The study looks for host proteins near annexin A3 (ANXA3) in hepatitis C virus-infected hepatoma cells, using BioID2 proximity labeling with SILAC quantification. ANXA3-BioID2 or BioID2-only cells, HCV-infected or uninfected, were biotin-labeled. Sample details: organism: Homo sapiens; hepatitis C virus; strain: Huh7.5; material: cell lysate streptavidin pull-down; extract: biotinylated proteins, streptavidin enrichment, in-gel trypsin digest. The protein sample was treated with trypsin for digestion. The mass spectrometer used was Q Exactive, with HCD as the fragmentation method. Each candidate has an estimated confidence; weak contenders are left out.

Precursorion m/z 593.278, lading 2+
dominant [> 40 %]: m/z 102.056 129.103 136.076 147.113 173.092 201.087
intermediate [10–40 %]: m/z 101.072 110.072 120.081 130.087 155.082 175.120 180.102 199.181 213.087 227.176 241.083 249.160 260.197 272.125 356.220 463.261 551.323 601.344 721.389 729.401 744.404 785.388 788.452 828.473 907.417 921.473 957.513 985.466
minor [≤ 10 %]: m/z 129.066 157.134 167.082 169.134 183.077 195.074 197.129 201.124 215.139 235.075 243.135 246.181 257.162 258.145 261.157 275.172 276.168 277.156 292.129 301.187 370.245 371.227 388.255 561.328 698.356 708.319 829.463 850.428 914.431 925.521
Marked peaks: 147.113 is y_1 | 260.197 is y_2 | 388.255 is y_3 | 551.323 is y_4 | 698.356 is y_5 | 785.388 is y_6 | 914.431 is y_7 | 985.466 is y_8 | 201.087 is b_2 | 272.125 is b_3 | 129.103 is y_1-H2O | 130.087 is y_1-NH3 | 370.245 is y_3-H2O | 371.227 is y_3-NH3 | 721.389 is y_6-CH4SO | 850.428 is y_7-CH4SO | 921.473 is y_8-CH4SO | 183.077 is b_2-H2O | 173.092 is a_2 | 235.075 is internal SM(+15.99) | 292.129 is internal YQ | 101.072 is imm(Q) | 102.056 is imm(E) | 136.076 is imm(Y)
Call: AEAESM(+15.99)YQIK
Posterior probability: 99%
Mods: oxidation on M6 | Chemical formula: C50H80N12O19S | Explained intensity: 56% | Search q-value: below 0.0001 | Measured neutral mass: 1184.541 Da